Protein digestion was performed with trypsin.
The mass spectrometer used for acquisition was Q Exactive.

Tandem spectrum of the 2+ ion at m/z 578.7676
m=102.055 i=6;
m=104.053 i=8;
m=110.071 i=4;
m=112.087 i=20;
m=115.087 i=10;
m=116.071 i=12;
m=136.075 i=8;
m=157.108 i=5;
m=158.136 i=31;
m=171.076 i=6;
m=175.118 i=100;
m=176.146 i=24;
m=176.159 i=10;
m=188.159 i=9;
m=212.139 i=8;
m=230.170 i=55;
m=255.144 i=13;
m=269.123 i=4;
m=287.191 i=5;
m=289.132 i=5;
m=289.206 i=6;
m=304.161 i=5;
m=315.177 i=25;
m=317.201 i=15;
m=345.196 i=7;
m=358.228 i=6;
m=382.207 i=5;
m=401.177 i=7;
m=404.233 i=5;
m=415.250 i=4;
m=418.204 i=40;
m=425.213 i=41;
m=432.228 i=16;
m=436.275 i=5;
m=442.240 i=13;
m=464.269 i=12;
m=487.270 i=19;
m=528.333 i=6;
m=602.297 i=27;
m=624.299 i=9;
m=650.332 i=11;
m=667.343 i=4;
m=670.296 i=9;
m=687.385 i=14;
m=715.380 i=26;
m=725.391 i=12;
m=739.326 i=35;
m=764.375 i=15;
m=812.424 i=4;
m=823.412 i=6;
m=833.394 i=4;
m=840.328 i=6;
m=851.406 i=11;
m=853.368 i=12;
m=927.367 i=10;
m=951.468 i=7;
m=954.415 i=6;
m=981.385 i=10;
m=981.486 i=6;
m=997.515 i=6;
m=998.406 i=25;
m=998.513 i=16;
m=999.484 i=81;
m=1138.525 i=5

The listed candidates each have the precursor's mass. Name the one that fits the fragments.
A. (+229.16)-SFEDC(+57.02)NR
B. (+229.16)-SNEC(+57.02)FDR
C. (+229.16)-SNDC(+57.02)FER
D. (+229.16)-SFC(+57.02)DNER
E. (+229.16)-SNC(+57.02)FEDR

Best fit: D
Ion types: b and y; matched: 4 for A, 3 for B, 5 for C, 9 for D and 3 for E.

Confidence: 0.99
Peak labels: 102.055 [imm E] | 112.087 [imm R-NH3] | 157.108 [y_1-H2O] | 175.118 [y_1] | 230.170 [tag ion] | 289.206 [a_1] | 304.161 [y_2] | 317.201 [b_1] | 401.177 [y_3-NH3] | 418.204 [y_3] | 436.275 [a_2] | 464.269 [b_2] | 624.299 [b_3] | 739.326 [b_4] | 840.328 [y_6] | 853.368 [b_5]